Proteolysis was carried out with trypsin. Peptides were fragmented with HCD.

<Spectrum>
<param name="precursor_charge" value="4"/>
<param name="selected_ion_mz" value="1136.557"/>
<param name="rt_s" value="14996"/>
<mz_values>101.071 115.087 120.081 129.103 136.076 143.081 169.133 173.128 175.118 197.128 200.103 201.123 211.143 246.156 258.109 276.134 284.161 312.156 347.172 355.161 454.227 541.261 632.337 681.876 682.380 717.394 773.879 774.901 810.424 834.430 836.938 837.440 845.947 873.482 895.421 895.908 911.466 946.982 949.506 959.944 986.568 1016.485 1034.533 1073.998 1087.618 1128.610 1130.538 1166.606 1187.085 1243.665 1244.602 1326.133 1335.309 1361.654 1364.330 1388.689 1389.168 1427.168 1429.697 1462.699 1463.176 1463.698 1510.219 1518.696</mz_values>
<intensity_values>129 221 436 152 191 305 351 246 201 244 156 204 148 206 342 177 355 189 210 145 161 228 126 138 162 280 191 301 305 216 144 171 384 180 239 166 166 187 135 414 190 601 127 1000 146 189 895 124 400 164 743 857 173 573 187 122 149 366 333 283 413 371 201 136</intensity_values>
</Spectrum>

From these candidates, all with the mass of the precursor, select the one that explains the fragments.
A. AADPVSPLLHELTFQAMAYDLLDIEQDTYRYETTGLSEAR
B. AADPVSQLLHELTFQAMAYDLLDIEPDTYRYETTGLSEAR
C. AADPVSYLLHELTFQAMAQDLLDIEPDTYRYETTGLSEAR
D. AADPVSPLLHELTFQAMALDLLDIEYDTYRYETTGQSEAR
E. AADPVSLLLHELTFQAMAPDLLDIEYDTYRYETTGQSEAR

Answer: A (AADPVSPLLHELTFQAMAYDLLDIEQDTYRYETTGLSEAR).

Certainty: 0.99
Ions assigned: y1 (175.12); y2 (246.16); y6 (632.34); y8 (834.43); y13^2 (773.88); y15^2 (895.42); y16^2 (959.94); y17^2 (1016.49); y18^2 (1074.00); y19^2 (1130.54); y20^2 (1187.09); y21^2 (1244.60); y22^2 (1326.13); y23^2 (1361.65); y24^2 (1427.17); b2 (143.08); b3 (258.11); b4 (355.16); b5 (454.23); b6 (541.26); b12 (1243.67); b15^2 (810.42); b16^2 (845.95); b17^2 (911.47); b18^2 (946.98); b16-H2O^2 (836.94); a2 (115.09); internal PV-CO (169.13); internal LS-CO (173.13); internal PV (197.13); internal QA (200.10); internal LS (201.12); internal PL (211.14); internal FQ (276.13); internal PVS (284.16); internal DPV (312.16); internal FQA (347.17); imm(Q) (101.07); imm(F) (120.08); imm(Y) (136.08); b16-H2O^2 isotope (837.44)